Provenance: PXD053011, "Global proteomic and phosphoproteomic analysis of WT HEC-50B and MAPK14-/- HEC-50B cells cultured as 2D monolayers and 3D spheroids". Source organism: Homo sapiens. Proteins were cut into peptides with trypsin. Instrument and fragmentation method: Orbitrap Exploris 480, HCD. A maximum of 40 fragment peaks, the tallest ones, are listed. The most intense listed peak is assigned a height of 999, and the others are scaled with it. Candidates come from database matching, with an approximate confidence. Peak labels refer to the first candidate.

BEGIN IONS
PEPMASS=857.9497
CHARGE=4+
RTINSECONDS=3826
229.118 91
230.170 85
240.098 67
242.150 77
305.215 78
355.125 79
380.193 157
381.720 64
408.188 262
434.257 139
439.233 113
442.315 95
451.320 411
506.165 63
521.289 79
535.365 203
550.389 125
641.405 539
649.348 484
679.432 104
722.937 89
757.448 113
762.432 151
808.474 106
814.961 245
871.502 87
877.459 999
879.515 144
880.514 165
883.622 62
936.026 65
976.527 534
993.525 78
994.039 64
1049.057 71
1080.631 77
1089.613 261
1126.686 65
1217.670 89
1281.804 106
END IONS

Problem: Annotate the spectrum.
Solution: y_1 (451.320) | y_2 (883.622) | y_2^2+ (442.315) | y_4^2+ (535.365) | y_6 (1281.804) | y_6^2+ (641.405) | y_7^2+ (722.937) | b_1 (434.257) | b_2 (521.289) | b_3 (649.348) | b_4 (762.432) | b_5 (877.459) | b_6 (976.527) | b_7 (1089.613) | b_8 (1217.670) | y_8-H3PO4^2+ (757.448) | y_9-H3PO4^2+ (814.961) | y_10-H3PO4^2+ (871.502) | y_11-H3PO4^2+ (936.026) | internal ID (229.118) | internal QI (242.150) | tag ion (305.215)

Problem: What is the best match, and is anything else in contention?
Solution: [TMTpro]-ESQIDVLQQDELDS[Phospho]YPDSVK[TMTpro]K[TMTpro]
Est. probability: 0.99
Close rivals: nothing close